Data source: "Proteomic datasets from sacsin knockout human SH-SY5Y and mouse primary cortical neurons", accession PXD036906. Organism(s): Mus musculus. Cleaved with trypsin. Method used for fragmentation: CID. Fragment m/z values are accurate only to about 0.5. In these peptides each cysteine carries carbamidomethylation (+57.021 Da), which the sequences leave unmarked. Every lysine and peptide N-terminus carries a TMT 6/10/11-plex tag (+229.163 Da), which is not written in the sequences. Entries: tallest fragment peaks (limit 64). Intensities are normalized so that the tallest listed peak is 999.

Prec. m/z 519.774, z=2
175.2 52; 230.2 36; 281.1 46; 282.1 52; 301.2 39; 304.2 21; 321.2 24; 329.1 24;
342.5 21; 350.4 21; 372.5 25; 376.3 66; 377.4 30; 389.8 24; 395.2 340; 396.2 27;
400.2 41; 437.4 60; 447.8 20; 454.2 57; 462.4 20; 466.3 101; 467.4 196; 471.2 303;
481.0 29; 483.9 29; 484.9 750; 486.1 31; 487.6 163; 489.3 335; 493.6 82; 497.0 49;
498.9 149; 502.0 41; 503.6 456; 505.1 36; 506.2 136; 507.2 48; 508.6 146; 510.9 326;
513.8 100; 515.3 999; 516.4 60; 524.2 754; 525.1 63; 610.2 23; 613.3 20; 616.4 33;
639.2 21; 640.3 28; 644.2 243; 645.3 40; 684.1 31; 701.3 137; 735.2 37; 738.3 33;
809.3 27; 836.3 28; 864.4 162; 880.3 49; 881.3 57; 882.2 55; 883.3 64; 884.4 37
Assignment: AVDEGYR
Reliability: 99%
Modifications: only the fixed ones
Formula: C42[13C]4H72N11[15N]O15
Bonds covered: 6 of 6
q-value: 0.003
Protein match: Ephrin type-A receptor 3 (Epha3, Q8BRB1)
Species: Mus musculus
Measured neutral mass: 1037.533 Da
Order taken from the database: none
Labelled peaks:
175.2: y1
301.2: b1
321.2: y2-NH3
395.2: y3
396.2: y3 iso1
400.2: b2
506.2: y4-H2O
510.9: p-H2O^2
515.3: b3
516.4: b3 iso1
524.2: y4
525.1: y4 iso1
616.4: a4
639.2: y5
644.2: b4
645.3: b4 iso1
701.3: b5
738.3: y6
864.4: b6